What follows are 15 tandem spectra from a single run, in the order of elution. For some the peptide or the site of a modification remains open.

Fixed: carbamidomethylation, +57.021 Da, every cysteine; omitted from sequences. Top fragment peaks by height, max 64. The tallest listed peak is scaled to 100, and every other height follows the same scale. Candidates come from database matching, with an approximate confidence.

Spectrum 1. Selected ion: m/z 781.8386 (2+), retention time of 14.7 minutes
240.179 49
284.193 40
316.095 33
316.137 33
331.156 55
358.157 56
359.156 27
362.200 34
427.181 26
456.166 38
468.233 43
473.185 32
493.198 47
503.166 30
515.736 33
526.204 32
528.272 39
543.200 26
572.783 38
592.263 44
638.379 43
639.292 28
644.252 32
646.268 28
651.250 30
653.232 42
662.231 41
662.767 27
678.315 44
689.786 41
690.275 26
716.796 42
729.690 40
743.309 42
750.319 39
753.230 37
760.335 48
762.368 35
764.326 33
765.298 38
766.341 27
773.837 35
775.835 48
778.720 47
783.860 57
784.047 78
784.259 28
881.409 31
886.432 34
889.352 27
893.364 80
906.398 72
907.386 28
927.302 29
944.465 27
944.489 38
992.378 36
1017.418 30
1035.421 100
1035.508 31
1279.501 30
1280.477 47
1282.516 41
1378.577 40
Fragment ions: y3 +NTK (362.200), y5 +DN[Deamidated] (592.263), y8 +ENA (906.398), y9 +E (1035.421), y11 +DE (1279.501), y12 +V (1378.577), y12 2+ (689.786), b3 +LAV (284.193), b5 +DE (528.272), y6-NH3 (646.268), y8-NH3 (889.352), y9-H2O (1017.418), y13-NH3 2+ (716.796), b6-H2O (639.292), int. DEEE (503.166)
Peptide: LAVDEEENADN[Deamidated]NTK, 0.50 / LAVDEEENADNN[Deamidated]TK, 0.15
The peaks do not settle the modification site.

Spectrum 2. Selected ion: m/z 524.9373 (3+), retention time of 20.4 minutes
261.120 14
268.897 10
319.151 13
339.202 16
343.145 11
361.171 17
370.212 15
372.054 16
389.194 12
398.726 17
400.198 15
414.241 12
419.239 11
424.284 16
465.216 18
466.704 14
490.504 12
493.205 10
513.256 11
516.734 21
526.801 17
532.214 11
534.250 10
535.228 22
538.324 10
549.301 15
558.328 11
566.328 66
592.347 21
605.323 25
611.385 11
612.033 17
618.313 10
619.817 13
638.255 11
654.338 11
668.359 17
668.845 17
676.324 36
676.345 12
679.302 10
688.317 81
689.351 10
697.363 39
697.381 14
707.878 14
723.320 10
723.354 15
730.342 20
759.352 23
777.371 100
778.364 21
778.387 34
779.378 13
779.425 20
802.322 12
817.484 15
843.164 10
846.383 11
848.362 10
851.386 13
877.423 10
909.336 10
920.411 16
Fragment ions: none made
Peptide: not identified

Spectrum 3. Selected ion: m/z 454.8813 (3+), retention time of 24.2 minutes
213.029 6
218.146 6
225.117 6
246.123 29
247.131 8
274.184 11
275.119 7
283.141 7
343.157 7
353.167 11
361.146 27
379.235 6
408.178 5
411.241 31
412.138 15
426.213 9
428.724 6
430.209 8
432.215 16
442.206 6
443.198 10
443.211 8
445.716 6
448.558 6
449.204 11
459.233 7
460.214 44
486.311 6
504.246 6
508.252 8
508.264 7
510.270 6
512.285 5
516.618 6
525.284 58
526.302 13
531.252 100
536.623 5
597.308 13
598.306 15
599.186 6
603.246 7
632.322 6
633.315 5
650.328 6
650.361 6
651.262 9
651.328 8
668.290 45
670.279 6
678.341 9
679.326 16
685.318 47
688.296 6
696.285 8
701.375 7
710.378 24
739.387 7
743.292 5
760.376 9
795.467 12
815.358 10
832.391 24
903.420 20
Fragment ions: y2 +VR (274.184), y3 +H (411.241), y4 +N (525.284), y5 +C (685.318), y5 2+ (343.157), y6 +F (832.391), y7 +A (903.420), b3 +QYS[Dehydrated] (361.146), b4 +V (460.214), b5 +A (531.252), y4-NH3 (508.264), y5-NH3 (668.290), y6-NH3 (815.358), y6-NH3 2+ (408.178), b4-H2O (442.206), b4-NH3 (443.198), prec-NH3 3+ (449.204), int. CNH (412.138)
Peptide: QYS[Dehydrated]VAFCNHVR, 0.85
Modifications: dehydration on S3
Molecular formula: C60H87N19O16S
Calculated mass: 1361.6299 Da
Precursor error: -5.7 ppm
Explained intensity: 55%
Backbone bonds with an ion: 7 of 10

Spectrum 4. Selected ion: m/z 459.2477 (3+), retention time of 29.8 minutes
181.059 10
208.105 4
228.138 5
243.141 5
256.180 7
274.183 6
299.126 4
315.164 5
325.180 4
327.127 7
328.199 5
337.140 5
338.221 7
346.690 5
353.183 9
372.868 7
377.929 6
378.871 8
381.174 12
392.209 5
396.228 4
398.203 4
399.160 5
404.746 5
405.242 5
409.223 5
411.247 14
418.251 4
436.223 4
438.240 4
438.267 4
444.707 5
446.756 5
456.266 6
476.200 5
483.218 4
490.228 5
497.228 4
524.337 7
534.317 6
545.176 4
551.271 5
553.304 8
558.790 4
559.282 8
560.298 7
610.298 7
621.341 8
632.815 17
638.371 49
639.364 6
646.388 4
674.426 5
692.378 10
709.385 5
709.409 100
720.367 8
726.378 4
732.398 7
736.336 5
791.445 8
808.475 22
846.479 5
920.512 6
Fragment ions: y2 +VR (274.183), y3 +H (411.247), y4 +L (524.337), y5 +N (638.371), y6 +A (709.409), y7 +V (808.475), y7 2+ (404.746), b3 +[Glu->pyro-Glu]-ELQ (353.183), y5-NH3 (621.341), y6-NH3 (692.378), y6-NH3 2+ (346.690), y7-NH3 (791.445), y7-NH3 2+ (396.228), y8-NH3 2+ (446.756), b7-H2O (720.367), int. NTV (315.164)
Peptide: [Glu->pyro-Glu]-ELQNTVANLHVR, 0.70

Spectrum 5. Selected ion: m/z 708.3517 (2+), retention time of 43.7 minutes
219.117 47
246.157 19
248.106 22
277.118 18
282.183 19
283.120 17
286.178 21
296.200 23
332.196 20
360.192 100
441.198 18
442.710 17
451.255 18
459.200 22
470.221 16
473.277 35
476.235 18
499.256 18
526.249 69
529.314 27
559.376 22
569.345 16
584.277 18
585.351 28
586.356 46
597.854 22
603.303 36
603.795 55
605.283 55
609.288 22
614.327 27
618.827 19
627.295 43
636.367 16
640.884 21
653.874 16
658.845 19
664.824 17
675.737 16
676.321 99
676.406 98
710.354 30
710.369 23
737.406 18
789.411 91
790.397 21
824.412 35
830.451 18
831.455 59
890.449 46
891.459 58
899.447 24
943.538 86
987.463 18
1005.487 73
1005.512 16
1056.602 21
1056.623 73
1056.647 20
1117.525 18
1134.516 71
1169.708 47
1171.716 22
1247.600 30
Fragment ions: y2 +AR (246.157), y4 +TE (476.235), y5 +E (605.283), y6 +A (676.321), y7 +L (789.411), y8 +T (890.449), y9 +D (1005.487), y10 +E (1134.516), y11 +L (1247.600), b3 +[Delta:H(2)C(2)]-AAL (282.183), b5 +ED (526.249), b6 +T (627.295), y9-H2O (987.463), b6-H2O (609.288)
Peptide: [Delta:H(2)C(2)]-AALEDTLAETEAR, 0.90
Modifications: an acetaldehyde adduct on the N-terminus
Calculated mass: 1414.6940 Da
Precursor error: -3.6 ppm
Explained intensity: 31%
Backbone bonds with an ion: 9 of 12

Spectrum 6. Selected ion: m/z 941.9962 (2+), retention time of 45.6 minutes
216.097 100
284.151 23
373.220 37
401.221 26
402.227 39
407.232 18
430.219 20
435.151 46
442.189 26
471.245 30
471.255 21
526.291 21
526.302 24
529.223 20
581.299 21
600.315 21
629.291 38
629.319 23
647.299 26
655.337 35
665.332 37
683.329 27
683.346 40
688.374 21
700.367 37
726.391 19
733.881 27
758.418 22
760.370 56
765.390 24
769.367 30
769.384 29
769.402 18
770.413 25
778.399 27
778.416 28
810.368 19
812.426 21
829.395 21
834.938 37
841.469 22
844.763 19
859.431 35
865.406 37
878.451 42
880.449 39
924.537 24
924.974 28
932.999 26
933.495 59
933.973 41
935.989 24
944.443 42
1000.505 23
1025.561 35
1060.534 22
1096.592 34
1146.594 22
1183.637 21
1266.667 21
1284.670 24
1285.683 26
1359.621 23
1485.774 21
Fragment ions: y4 (526.302), y5 +E (655.337), y6 +A (726.391), y9 +SVL (1025.561), y10 +A (1096.592), y11 +S (1183.637), y12 +T (1284.670), b2 +SQ (216.097), b5 +IAA (471.255), b7 +QT (700.367), y12-H2O (1266.667), y14-NH3 2+ (733.881), y15-NH3 2+ (769.402), b6-H2O (581.299), b7-NH3 (683.329), b8-H2O (769.384), prec-H2O 2+ (932.999), prec-NH3 2+ (933.495), y12 M+1 (1285.683)
Peptide: SQIAAQTSASVLAEELHK, 0.99
Modifications: none
Molecular formula: C80H135N23O29
Calculated mass: 1881.9796 Da
Precursor error: -0.9 ppm
Explained intensity: 32%
Backbone bonds with an ion: 9 of 17

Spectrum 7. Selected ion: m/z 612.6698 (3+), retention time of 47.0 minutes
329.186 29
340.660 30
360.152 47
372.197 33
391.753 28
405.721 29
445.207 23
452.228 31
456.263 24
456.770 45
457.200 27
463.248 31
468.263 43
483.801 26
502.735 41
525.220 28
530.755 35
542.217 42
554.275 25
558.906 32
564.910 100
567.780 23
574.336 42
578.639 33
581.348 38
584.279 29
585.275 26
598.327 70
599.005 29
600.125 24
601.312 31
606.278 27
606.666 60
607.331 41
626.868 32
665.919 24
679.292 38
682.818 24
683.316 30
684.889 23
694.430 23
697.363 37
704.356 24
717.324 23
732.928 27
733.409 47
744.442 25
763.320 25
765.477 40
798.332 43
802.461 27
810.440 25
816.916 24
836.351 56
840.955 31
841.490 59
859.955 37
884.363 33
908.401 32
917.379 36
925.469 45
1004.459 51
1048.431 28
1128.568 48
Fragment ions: y7 2+ (391.753), y11 2+ (626.868), b3 +TNR (372.197), b5 +PD (584.279), b6 +L (697.363), b7 +I (810.440), b7 2+ (405.721), b8 +D (925.469), b8 2+ (463.248), y4-NH3 (468.263), y5-NH3 (581.348), y6-NH3 (694.430), y7-NH3 (765.477), y14-NH3 2+ (802.461), b4-NH3 (452.228), b10-H2O 2+ (554.275), prec-H2O 3+ (606.666)
Peptide: TNRPDLIDEALLRPGR, 0.80

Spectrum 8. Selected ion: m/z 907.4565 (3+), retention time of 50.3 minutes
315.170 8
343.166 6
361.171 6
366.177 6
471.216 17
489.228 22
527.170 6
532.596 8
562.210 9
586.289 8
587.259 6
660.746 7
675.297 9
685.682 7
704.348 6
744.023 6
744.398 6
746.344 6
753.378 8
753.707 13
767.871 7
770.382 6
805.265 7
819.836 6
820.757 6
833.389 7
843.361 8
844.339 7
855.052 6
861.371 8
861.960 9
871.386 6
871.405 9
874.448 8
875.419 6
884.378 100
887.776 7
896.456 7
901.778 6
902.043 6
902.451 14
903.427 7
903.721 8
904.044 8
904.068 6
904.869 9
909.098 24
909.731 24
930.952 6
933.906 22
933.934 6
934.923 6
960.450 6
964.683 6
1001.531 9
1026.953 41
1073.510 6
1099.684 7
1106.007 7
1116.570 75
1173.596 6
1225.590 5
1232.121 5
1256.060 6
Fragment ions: y6 (744.398), y9 +SAV (1001.531), y21 2+ (1116.570), b4 (361.171), b5 +Q (489.228), b5-H2O (471.216), prec-NH3 3+ (901.778)
Peptide: TGTTQPN[Deamidated]GQIPQATHSVSAVLQEAQR, 0.50

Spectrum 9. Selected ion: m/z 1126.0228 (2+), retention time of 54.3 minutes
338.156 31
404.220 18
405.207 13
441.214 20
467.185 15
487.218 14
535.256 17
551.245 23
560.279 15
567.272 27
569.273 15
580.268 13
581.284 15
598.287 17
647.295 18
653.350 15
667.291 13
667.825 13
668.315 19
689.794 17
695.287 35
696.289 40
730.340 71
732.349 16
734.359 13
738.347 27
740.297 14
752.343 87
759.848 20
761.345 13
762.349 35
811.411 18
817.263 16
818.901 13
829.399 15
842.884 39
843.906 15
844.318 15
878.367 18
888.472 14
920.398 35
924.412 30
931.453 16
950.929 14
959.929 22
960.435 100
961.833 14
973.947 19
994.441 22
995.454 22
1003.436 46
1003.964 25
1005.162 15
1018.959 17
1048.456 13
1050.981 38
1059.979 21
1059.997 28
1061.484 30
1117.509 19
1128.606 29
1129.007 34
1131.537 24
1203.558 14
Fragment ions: y4 (404.220), y5 +Y (567.272), y6 +Y (730.340), y7 +V (829.399), y10 +LCT (1203.558), b5 (535.256), b6 +C (695.287), b9 +PGA (920.398), b10 +Q (1048.456), b11 2+ +L (581.284), b14 2+ +CTV (761.345), b15 2+ +Y (842.884), b16 2+ +Y (924.412), b17 2+ +A (959.929), b18 2+ +S (1003.436), b19 2+ +L (1059.997), y7-H2O (811.411), b14-H2O 2+ (752.343), b17-H2O 2+ (950.929), b18-H2O 2+ (994.441), b19-H2O 2+ (1050.981), a6 (667.291), prec-NH3 2+ (1117.509)
Peptide: HAQPTCPGAQLCTVYYASLN, 0.99
Modifications: only the fixed ones
Molecular formula: C97H147N27O31S2
Calculated mass: 2250.0198 Da
Precursor error: +5.0 ppm
Explained intensity: 43%
Backbone bonds with an ion: 12 of 19

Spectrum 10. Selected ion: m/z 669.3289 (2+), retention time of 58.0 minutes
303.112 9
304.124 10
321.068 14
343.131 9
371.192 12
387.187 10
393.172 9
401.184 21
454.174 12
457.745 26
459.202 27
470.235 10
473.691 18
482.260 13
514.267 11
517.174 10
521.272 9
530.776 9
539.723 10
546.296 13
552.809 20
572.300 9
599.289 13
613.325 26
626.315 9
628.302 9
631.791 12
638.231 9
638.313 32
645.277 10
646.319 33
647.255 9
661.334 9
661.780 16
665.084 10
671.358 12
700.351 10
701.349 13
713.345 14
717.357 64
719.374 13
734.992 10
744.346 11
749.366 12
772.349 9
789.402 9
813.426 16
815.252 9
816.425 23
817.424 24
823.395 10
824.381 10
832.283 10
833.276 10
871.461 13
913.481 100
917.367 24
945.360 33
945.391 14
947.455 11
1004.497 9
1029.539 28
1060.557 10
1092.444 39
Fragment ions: y6 (638.313), b4 (459.202), b5 +L (572.300), b6 +Q (700.351), b7 +I (813.426)
Peptide: SLEELQIGTYAN, 0.60

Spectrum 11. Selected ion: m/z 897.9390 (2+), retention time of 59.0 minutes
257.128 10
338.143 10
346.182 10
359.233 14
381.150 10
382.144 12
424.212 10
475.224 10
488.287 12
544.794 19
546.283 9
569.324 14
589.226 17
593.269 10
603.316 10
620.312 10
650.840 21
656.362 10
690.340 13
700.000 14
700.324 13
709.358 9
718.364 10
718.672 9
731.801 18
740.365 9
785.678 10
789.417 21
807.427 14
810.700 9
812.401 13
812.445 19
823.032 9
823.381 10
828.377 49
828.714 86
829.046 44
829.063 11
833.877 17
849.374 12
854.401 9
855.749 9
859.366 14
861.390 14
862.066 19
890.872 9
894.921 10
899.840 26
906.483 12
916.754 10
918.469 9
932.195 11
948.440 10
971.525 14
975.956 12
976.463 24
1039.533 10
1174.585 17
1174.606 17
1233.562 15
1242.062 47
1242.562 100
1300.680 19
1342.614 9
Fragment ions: y4 (488.287), b3 +LTM (346.182), b4 +E (475.224), b8 (861.390), b9 +S (948.440)
Peptide: LTMELTGDSMEVKPIM, 0.55

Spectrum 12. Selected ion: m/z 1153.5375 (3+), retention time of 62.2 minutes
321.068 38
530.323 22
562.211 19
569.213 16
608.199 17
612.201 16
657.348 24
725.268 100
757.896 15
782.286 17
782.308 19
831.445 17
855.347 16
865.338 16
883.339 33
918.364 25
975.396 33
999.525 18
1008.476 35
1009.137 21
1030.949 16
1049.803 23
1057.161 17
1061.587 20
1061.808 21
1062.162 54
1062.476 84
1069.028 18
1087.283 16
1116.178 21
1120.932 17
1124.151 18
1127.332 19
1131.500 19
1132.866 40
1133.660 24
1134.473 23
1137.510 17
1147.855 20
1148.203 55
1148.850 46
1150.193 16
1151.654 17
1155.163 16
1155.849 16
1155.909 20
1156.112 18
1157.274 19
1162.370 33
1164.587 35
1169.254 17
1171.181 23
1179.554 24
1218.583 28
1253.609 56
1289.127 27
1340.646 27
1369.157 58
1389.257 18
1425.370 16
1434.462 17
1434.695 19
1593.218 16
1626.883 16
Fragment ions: y23 2+ (1253.609), y24 2+ +A (1289.127), b6 (725.268), b7 +G (782.286)
Peptide: IYCCGAGVAADAEMTTRMVASKMELHALSTGR picked at isotope +1, 0.60

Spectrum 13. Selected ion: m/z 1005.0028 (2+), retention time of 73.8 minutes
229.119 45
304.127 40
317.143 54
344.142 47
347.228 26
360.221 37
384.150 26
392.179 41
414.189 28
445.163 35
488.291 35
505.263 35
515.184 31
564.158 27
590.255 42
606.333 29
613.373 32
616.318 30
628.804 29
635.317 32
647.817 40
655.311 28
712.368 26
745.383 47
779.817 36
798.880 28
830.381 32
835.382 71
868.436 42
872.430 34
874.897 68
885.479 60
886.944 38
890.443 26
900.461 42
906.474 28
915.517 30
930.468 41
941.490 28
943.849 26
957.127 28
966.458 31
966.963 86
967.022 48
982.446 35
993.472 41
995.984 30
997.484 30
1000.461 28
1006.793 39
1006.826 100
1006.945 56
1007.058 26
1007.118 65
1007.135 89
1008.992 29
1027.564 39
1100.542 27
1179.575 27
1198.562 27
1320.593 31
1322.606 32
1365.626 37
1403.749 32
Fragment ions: y3 +SPN (317.143), y5 +CI (590.255), y9 (1027.564), b2 +EV (229.119), b3 +Y (392.179), b4 +L (505.263), b7 +QDS (835.382), b8 +F (982.446), b15 2+ (890.443), b16-NH3 2+ (930.468), prec-H2O 2+ (995.984)
Peptide: EVYLQDSFKPLVCISPN, 0.98
Modifications: only the fixed ones
Molecular formula: C91H141N21O28S
Calculated mass: 2007.9976 Da
Precursor error: -3.2 ppm
Explained intensity: 18%
Backbone bonds with an ion: 8 of 16

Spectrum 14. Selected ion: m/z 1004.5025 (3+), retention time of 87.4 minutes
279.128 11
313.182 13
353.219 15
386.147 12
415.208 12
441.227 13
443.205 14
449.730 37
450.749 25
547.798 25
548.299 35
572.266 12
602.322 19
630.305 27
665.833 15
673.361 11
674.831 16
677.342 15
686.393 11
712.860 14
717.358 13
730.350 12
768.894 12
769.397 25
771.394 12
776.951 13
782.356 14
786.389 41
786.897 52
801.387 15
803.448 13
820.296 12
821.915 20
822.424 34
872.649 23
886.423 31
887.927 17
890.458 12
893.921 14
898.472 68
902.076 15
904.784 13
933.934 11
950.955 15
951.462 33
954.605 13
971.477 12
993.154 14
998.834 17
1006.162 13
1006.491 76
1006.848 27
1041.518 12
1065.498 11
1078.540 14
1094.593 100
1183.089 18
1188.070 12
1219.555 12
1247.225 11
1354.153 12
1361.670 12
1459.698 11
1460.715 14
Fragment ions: y5 (602.322), y6 +A (673.361), y8 +PQ (898.472), y8 2+ (449.730), y10 +PV (1094.593), y10 2+ (547.798), y14 2+ (768.894), b7 (630.305), b10 +PLM (971.477), y8-NH3 2+ (441.227), b4-H2O (353.219), b9-H2O (822.424), y10 2+ M+1 (548.299), y14 2+ M+1 (769.397)
Peptide: LLGSDGSPLMDM[Oxidation]LQLAEEPVPQAGQELR picked at isotope +1, 0.75 / LLGSDGSPLM[Oxidation]DMLQLAEEPVPQAGQELR picked at isotope +1, 0.10
The peaks do not settle the modification site.

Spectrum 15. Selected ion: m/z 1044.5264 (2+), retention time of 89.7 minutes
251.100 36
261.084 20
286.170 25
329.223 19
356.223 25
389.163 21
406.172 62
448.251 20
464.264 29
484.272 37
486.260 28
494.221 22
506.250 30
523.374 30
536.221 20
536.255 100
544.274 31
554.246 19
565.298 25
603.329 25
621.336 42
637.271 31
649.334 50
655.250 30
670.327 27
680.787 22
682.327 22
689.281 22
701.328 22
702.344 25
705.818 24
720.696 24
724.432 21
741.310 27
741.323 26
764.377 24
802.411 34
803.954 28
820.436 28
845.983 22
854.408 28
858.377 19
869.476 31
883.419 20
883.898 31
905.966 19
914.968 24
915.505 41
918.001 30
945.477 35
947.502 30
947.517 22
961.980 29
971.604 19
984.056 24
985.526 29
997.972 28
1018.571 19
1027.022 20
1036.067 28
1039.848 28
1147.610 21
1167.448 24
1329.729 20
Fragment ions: y3 +QQM (406.172), y6 +STF (741.323), y7 +L (854.408), b2 +YS (251.100), b4 +VW (536.255), b5 +I (649.334), b11 (1147.610), y4-NH3 (536.221), y5-NH3 (637.271), b9-H2O (945.477), b13-H2O (1329.729), a5 (621.336)
Peptide: YSVWIGGSILASLSTFQQM, 0.80

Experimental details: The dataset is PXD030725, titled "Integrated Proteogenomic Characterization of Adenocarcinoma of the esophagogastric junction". Sample origin: Homo sapiens. Sample details: material: esophagogastric junction tissue. Enzymatic digestion was performed using trypsin. The instrument used was autoflex.